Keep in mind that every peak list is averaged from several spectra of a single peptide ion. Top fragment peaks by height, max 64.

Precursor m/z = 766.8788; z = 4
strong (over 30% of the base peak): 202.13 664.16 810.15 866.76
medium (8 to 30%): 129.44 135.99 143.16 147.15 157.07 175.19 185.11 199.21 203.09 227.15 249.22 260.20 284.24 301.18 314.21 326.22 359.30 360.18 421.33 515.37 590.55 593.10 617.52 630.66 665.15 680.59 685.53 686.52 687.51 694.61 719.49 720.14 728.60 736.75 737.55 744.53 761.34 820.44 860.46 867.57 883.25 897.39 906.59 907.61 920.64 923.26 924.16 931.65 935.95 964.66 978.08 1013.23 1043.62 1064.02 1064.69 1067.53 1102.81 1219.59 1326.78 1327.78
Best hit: SNVVDDMVSSN[Deamidated]AILYEPGEHPDHVVVIK (prob. 99%)
Mods: deamidation on N11 | Elemental formula: C134H210N34O46S | Calculated mass: 3063.4859 Da | Protein: Inositol-3-phosphate synthase (Q9FPK7) | Residues: 360-387 | Taxon: Zea mays
Identified fragments:
135.99 imm. Y
147.15 y1
185.11 b2-NH3
202.13 b2
260.20 y2
301.18 b3
359.30 y3
515.37 b5
664.16 y12²⁺
694.61 y6
728.60 y13²⁺
761.34 b7
810.15 y14²⁺
860.46 b8
866.76 y15²⁺
906.59 y8
907.61 y8 isotope
923.26 y16²⁺
1043.62 y9
1326.78 y12
1327.78 y12 isotope

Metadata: Biological source: Zea mays. The peptide ions were fragmented by HCD. The fragment scans are low resolution (about ±0.5 m/z).